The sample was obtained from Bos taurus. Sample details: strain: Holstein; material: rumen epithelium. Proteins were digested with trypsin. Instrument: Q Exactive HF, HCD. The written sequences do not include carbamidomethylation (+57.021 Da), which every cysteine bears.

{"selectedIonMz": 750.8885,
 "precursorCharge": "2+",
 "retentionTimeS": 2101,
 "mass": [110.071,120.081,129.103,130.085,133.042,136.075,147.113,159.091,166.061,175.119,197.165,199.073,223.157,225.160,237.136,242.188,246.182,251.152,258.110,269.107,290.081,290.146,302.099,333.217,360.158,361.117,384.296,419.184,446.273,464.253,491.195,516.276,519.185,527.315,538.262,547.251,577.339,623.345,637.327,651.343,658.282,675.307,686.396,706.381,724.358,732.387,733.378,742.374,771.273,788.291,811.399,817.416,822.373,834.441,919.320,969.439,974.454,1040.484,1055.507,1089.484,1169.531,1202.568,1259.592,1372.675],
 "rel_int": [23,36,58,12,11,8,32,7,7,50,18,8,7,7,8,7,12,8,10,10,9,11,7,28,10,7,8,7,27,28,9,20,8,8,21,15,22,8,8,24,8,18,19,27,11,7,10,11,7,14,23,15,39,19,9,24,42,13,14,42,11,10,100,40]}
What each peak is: 175.119 (y1 +R) | 446.273 (y4 +LAS) | 724.358 (y6 +YD) | 811.399 (y7 +S) | 974.454 (y8 +Y) | 1089.484 (y9 +D) | 1202.568 (y10 +L) | 1259.592 (y11 +G) | 1372.675 (y12 +L) | 242.188 (b2 +KL) | 527.315 (b5 +GLD) | 1055.507 (b9) | 225.160 (b2-17) | 742.374 (precursor-17(2+)) | 136.075 (imm(Y))
Interpretation: KLGLDYSYDLASR
Reliability: confident
Chemical formula: C67H105N17O22 | Error: +0.3 ppm | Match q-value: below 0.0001 | Taxon: Bos taurus | Observed mass: 1499.762 Da
Further peaks fit a co-eluting peptide: MHGNTCSMCEAFFQQEDR, charge 3, m/z 749.96; its peaks: 269.107 (b2) | 290.146 (y2) | 547.251 (y4) | 675.307 (y5) | 822.373 (y6) | 919.320 (b8) | 969.439 (y7) | 1040.484 (y8) | 1169.531 (y9)